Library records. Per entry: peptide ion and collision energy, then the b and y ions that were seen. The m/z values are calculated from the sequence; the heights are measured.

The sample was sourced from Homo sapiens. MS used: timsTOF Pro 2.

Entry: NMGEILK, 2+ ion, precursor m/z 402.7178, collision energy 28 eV
mass = 260.197, i = 37, label = y2
mass = 373.281, i = 35, label = y3
mass = 432.155, i = 17, label = b4
mass = 502.324, i = 6, label = y4
mass = 559.345, i = 100, label = y5
mass = 690.385, i = 27, label = y6

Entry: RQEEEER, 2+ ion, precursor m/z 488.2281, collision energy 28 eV
mass = 285.167, i = 22, label = b2
mass = 304.162, i = 100, label = y2
mass = 433.204, i = 22, label = y3
mass = 543.252, i = 100, label = b4
mass = 562.247, i = 20, label = y4
mass = 672.295, i = 84, label = b5
mass = 691.289, i = 92, label = y5
mass = 801.337, i = 44, label = b6
mass = 819.348, i = 22, label = y6

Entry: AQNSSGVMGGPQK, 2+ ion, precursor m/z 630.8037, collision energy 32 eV
mass = 314.146, i = 100, label = b3
mass = 372.224, i = 19, label = y3
mass = 617.308, i = 44, label = y6
mass = 644.300, i = 58, label = b7
mass = 773.397, i = 75, label = y8
mass = 860.429, i = 19, label = y9
mass = 947.461, i = 19, label = y10

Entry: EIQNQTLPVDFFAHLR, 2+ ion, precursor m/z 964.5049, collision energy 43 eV
mass = 288.203, i = 100, label = y2
mass = 371.193, i = 73, label = b3
mass = 496.299, i = 59, label = y4
mass = 613.294, i = 96, label = b5
mass = 643.367, i = 47, label = y5
mass = 714.342, i = 82, label = b6
mass = 790.436, i = 75, label = y6
mass = 827.426, i = 47, label = b7
mass = 905.463, i = 24, label = y7
mass = 924.479, i = 88, label = b8
mass = 1004.531, i = 24, label = y8
mass = 1101.584, i = 20, label = y9

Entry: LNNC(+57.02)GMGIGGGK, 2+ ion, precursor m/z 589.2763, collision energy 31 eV
mass = 228.134, i = 9, label = b2
mass = 261.156, i = 39, label = y3
mass = 318.177, i = 31, label = y4
mass = 342.177, i = 23, label = b3
mass = 431.261, i = 29, label = y5
mass = 488.283, i = 100, label = y6
mass = 502.208, i = 46, label = b4
mass = 619.323, i = 46, label = y7
mass = 676.345, i = 77, label = y8
mass = 747.291, i = 22, label = b7
mass = 836.375, i = 43, label = y9
mass = 860.375, i = 41, label = b8
mass = 950.418, i = 26, label = y10
mass = 1031.440, i = 20, label = b11
mass = 1064.461, i = 10, label = y11

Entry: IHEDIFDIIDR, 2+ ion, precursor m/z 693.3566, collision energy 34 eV
mass = 251.150, i = 100, label = b2
mass = 290.146, i = 27, label = y2
mass = 380.193, i = 37, label = b3
mass = 403.230, i = 21, label = y3
mass = 495.220, i = 44, label = b4
mass = 516.314, i = 46, label = y4
mass = 608.304, i = 51, label = b5
mass = 631.341, i = 23, label = y5
mass = 778.409, i = 65, label = y6
mass = 870.399, i = 12, label = b7
mass = 891.493, i = 26, label = y7
mass = 983.483, i = 14, label = b8
mass = 1006.520, i = 23, label = y8
mass = 1135.563, i = 43, label = y9

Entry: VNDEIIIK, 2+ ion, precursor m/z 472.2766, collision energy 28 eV
mass = 260.197, i = 61, label = y2
mass = 329.146, i = 34, label = b3
mass = 373.281, i = 22, label = y3
mass = 458.188, i = 26, label = b4
mass = 486.365, i = 81, label = y4
mass = 571.272, i = 15, label = b5
mass = 615.408, i = 39, label = y5
mass = 684.356, i = 25, label = b6
mass = 730.435, i = 100, label = y6
mass = 844.477, i = 87, label = y7